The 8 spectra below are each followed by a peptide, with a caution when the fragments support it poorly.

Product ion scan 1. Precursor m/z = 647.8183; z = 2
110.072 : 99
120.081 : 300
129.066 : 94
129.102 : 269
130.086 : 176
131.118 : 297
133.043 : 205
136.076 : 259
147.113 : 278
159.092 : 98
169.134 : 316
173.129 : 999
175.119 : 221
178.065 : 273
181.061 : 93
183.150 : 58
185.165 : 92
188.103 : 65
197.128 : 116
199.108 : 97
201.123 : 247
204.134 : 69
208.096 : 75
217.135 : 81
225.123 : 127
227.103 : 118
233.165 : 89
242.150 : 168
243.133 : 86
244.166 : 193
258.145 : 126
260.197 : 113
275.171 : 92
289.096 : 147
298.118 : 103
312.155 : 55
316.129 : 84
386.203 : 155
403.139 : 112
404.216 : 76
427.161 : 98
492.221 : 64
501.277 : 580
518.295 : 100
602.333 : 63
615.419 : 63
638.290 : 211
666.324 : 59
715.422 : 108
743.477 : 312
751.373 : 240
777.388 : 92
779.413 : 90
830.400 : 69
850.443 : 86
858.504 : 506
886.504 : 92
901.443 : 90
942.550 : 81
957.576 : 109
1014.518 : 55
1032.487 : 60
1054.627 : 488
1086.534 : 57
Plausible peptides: {"C(cam)QNILM(ox)QMLK": "tentative", "C(cam)QNILMQM(ox)LK": "doubtful"}
Same sequence; the site is what is uncertain.
Identified fragments (best match):
- y1, 147.113
- y1-H2O, 129.102
- a1, 133.043
- y1-NH3, 130.086
- b2, 289.096
- y2, 260.197
- b3, 403.139
- y6, 779.413
- y8-CH4SO, 942.550
- y5-CH4SO, 602.333
- y5, 666.324

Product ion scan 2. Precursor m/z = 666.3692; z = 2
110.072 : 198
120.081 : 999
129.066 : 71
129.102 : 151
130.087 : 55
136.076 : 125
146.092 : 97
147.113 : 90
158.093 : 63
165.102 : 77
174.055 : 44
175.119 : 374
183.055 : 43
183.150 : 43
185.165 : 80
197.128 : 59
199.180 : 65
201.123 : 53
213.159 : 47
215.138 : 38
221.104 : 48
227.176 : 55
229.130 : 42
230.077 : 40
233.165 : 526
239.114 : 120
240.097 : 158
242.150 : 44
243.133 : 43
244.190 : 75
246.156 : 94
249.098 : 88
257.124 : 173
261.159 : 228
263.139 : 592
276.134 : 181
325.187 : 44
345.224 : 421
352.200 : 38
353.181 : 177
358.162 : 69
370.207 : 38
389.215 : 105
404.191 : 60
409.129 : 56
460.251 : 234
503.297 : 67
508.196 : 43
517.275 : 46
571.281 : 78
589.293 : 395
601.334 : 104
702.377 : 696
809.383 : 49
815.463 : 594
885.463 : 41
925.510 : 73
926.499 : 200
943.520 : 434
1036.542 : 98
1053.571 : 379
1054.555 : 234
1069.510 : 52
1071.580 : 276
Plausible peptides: {"LFQQLLEDVAR": "confident"}
Formula: C60H98N16O18
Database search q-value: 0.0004
Order not shown by the fragments: L1-F2
Identified fragments:
- imm F, 120.081
- y6, 702.377
- y7, 815.463
- a2, 233.165
- y8, 943.520
- y3, 345.224
- y5, 589.293
- y9-H2O, 1053.571
- y1, 175.119
- y9, 1071.580
- y4, 460.251
- y9-NH3, 1054.555
- b2, 261.159
- y8-NH3, 926.499
- internal FQ, 276.134
- internal QQ, 257.124
- b3, 389.215
- y2, 246.156
- y5-H2O, 571.281
- y8-H2O, 925.510
- internal LED, 358.162
- internal LL-CO, 199.180
- y1-NH3, 158.093
- internal FQQ, 404.191
- internal LL, 227.176
- b4, 517.275
- internal QL, 242.150
- internal LE, 243.133
- y2-NH3, 229.130
- internal QQL, 370.207
- internal LE-CO, 215.138

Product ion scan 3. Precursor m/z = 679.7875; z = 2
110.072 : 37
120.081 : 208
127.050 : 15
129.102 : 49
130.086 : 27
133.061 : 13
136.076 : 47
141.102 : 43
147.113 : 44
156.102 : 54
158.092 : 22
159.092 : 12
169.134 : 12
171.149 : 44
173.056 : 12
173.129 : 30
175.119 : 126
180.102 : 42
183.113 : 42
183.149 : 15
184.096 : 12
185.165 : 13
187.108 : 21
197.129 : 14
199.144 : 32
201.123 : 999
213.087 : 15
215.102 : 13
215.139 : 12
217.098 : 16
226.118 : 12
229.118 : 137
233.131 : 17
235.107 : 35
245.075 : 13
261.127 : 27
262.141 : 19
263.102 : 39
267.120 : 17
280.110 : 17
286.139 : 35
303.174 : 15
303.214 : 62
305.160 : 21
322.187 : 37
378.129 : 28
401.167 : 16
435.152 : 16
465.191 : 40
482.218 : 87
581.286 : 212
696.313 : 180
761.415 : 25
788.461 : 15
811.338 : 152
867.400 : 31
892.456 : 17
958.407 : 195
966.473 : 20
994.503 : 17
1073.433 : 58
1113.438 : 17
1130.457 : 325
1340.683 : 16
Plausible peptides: {"DIGDFDDVC(cam)FR": "confident"}
Formula: C58H83N15O21S
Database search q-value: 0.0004
Protein's organism: Spodoptera frugiperda
Order not shown by the fragments: D1-I2
Identified fragments:
- a2, 201.123
- y9, 1130.457
- y4, 581.286
- imm F, 120.081
- y7, 958.407
- y5, 696.313
- y6, 811.338
- b2, 229.118
- y1, 175.119
- y3, 482.218
- y8, 1073.433
- y3-NH3, 465.191
- internal DF, 263.102
- y2, 322.187
- b3, 286.139
- internal DF-CO, 235.107
- internal DFD, 378.129
- y1-NH3, 158.092
- y2-NH3, 305.160
- internal DV-CO, 187.108
- y9-NH3, 1113.438
- b4, 401.167
- internal GDFD, 435.152
- internal DV, 215.102
- internal GD, 173.056

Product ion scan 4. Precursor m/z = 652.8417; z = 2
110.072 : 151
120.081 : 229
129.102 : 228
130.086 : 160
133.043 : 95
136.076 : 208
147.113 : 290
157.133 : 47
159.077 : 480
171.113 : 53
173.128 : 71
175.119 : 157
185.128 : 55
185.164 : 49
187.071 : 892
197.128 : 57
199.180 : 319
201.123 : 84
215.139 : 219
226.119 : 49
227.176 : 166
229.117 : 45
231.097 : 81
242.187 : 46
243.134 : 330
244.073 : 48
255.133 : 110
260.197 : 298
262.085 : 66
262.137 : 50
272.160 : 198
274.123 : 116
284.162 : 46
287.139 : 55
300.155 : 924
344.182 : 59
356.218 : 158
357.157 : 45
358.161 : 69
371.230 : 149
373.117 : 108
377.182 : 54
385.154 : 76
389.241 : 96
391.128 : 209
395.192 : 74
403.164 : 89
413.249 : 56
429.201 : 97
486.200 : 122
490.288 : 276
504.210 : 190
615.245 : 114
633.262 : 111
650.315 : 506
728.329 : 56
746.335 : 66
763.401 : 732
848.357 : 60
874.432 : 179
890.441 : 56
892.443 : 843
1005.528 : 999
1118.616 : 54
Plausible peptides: {"DAILELC(cam)TELK": "confident"}
Formula: C56H97N13O20S
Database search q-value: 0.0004
Order not shown by the fragments: D1-A2
Identified fragments:
- y8, 1005.528
- b3, 300.155
- b2, 187.071
- y7, 892.443
- y6, 763.401
- y5, 650.315
- a2, 159.077
- internal LE, 243.134
- internal IL-CO, 199.180
- y2, 260.197
- y1, 147.113
- y4, 490.288
- y1-H2O, 129.102
- internal LE-CO, 215.139
- internal C(cam)TE, 391.128
- a3, 272.160
- internal ELC(cam)T, 504.210
- y7-H2O, 874.432
- internal IL, 227.176
- y1-NH3, 130.086
- internal ILE, 356.218
- y3-H2O, 371.230
- internal LC(cam), 274.123
- internal C(cam)TE-H2O, 373.117
- y3, 389.241
- imm C(cam), 133.043
- internal ELC(cam), 403.164
- internal TE, 231.097
- internal ELC(cam)-H2O, 385.154
- internal C(cam)T, 262.085
- internal TEL, 344.182
- internal AI, 185.128
- y9, 1118.616
- internal C(cam)T-H2O, 244.073
- internal AI-CO, 157.133
- y2-H2O, 242.187

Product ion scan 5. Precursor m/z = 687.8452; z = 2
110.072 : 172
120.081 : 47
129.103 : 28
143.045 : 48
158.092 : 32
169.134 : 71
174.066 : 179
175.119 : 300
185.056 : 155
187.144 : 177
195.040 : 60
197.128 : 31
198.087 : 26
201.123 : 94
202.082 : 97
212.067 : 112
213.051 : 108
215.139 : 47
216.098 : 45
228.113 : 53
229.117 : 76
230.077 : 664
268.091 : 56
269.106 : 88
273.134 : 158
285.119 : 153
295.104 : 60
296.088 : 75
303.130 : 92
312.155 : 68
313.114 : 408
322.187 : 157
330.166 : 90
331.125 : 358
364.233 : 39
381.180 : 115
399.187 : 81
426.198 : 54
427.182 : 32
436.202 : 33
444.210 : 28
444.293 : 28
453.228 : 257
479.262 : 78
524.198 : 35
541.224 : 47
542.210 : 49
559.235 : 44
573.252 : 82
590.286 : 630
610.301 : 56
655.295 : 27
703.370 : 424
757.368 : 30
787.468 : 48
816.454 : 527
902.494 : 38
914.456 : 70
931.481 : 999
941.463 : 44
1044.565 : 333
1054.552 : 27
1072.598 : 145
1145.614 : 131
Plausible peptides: {"DNTIDLLHMFR": "confident"}
Formula: C60H95N17O18S
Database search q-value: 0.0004
Order not shown by the fragments: D1-N2
Identified fragments:
- y7, 931.481
- b2, 230.077
- y4, 590.286
- y6, 816.454
- y5, 703.370
- b3-H2O, 313.114
- b3, 331.125
- y8, 1044.565
- y1, 175.119
- y3, 453.228
- internal TI-CO, 187.144
- imm H, 110.072
- y2, 322.187
- y9, 1145.614
- b2-H2O, 212.067
- b2-NH3, 213.051
- a2, 202.082
- internal ID-CO, 201.123
- a3, 303.130
- internal TID, 330.166
- internal HM, 269.106
- internal DLLH, 479.262
- internal ID, 229.117
- y7-NH3, 914.456
- internal TID-H2O, 312.155
- b4-H2O, 426.198
- b5-NH3, 542.210
- internal TI, 215.139
- imm F, 120.081
- b5-H2O, 541.224
- internal NT, 216.098
- b5, 559.235
- internal LLH, 364.233
- y3-NH3, 436.202
- b4-NH3, 427.182
- y1-NH3, 158.092
- internal TI-H2O, 197.128
- b4, 444.210
- b6-NH3, 655.295
- internal NT-H2O, 198.087

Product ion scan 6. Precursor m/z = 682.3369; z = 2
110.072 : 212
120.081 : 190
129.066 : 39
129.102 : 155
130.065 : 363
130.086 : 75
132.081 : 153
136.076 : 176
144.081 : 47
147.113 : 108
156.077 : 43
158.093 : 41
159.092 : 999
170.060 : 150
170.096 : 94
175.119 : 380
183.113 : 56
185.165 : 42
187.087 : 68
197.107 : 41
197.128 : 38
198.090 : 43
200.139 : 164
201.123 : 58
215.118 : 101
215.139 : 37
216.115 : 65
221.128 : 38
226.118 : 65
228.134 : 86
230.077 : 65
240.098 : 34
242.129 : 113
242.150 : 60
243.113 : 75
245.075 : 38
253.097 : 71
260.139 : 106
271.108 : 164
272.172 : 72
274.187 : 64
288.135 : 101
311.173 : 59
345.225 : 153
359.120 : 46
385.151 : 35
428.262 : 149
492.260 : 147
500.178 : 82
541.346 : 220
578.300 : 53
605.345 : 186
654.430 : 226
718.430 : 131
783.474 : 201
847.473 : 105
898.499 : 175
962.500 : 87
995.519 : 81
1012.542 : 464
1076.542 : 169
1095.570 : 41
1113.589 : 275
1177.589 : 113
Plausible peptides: {"WTNDELLM(ox)AVR": "confident"}
Formula: C59H94N16O19S
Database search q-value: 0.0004
Protein's organism: Spodoptera frugiperda
Order not shown by the fragments: none
Identified fragments:
- imm W, 159.092
- y9-CH4SO, 1012.542
- y1, 175.119
- y10-CH4SO, 1113.589
- y6-CH4SO, 654.430
- y5-CH4SO, 541.346
- y7-CH4SO, 783.474
- y5, 605.345
- y8-CH4SO, 898.499
- y9, 1076.542
- y3, 345.225
- y4-CH4SO, 428.262
- y4, 492.260
- y6, 718.430
- y10, 1177.589
- a2, 260.139
- y7, 847.473
- b2, 288.135
- y8, 962.500
- b4-NH3, 500.178
- y2, 274.187
- internal NDE, 359.120
- y1-NH3, 158.093
- b3-NH3, 385.151

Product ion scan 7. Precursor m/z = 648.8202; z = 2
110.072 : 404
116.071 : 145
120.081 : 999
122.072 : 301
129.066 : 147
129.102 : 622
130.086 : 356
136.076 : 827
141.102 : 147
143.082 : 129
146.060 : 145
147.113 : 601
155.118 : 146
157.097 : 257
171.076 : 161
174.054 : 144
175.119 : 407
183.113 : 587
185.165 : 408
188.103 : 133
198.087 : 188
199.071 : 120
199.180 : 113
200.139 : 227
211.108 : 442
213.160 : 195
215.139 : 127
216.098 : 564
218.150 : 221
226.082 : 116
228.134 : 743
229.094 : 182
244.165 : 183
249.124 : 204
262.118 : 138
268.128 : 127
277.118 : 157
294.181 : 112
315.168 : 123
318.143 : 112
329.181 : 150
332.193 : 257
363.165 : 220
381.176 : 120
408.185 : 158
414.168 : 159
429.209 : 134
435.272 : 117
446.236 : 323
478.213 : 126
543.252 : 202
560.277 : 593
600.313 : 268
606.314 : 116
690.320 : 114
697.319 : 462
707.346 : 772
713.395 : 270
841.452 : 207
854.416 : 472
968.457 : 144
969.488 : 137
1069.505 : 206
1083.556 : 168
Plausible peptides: {"LNTNFFNNNAK": "confident"}
Formula: C57H85N17O18
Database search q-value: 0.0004
Order not shown by the fragments: L1-N2
Identified fragments:
- imm F, 120.081
- y6, 707.346
- b2, 228.134
- y1-H2O, 129.102
- y1, 147.113
- y5, 560.277
- internal NT, 216.098
- y7, 854.416
- b2-NH3, 211.108
- y1-NH3, 130.086
- y4, 446.236
- y3, 332.193
- a2, 200.139
- y2, 218.150
- internal TNF, 363.165
- y9, 1069.505
- y5-NH3, 543.252
- internal NT-H2O, 198.087
- internal NN, 229.094
- b3, 329.181
- y8, 968.457
- internal NF, 262.118
- y4-NH3, 429.209
- internal NT-CO, 188.103
- y3-NH3, 315.168
- y6-NH3, 690.320

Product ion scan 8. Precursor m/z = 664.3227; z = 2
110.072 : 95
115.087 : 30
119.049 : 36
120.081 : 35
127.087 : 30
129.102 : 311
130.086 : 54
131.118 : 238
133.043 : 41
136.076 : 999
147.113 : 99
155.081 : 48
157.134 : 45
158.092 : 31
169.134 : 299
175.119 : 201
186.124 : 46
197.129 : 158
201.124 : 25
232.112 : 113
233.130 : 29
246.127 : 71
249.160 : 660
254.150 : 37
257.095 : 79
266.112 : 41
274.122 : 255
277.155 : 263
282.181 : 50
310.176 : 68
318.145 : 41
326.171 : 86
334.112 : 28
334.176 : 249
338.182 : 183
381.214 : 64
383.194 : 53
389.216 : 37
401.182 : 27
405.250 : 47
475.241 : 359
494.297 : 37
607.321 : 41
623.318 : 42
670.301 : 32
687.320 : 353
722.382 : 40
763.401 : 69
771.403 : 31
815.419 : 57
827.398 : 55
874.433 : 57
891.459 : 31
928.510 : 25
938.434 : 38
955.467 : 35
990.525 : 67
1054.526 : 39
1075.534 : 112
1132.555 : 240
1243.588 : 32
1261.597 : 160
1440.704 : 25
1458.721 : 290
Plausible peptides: {"LC(cam)VQGM(ox)ELAYK": "confident"}
Formula: C57H94N14O18S2
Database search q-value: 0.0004
Order not shown by the fragments: L1-C2, V3-Q4, G5-E7
Identified fragments:
- imm Y, 136.076
- y1-H2O, 129.102
- b2, 274.122
- y1, 147.113
- a2, 246.127
- y7-CH4SO, 763.401
- y2, 310.176
- y9-CH4SO, 990.525
- y3, 381.214
- y7, 827.398
- y1-NH3, 130.086
- imm C(cam), 133.043
- y9, 1054.526
- y8-NH3, 938.434
- y4, 494.297
- y8-CH4SO, 891.459

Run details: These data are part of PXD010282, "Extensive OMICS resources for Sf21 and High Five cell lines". The study covers Spodoptera frugiperda and Trichoplusia ni. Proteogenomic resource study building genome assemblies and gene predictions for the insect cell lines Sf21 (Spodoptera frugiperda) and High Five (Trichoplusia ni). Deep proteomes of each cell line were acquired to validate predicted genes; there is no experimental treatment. Peptides were produced with trypsin as the protease. Fragments with a clear isotope pattern were recalculated as singly charged ions.